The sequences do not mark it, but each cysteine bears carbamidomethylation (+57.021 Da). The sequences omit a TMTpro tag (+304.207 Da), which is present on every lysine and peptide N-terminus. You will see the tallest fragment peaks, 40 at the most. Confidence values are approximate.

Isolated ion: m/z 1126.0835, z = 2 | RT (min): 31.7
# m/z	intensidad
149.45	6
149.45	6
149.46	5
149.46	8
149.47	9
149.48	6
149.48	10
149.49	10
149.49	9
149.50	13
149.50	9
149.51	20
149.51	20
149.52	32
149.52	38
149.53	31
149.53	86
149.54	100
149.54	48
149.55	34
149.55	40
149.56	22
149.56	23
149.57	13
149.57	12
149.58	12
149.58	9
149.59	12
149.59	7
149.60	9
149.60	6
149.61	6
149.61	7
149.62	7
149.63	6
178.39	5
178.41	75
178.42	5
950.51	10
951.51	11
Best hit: YIYDSAFHPDTGEK
How sure: low, 60%
Other contenders: other, low, 40%
Explained peaks: 951.51 y(6) M+1, 950.51 y(6)

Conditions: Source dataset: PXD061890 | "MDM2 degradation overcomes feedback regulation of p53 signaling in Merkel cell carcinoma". The origin of the sample is Homo sapiens. Digest: trypsin. Setup: Orbitrap Fusion Lumos, HCD.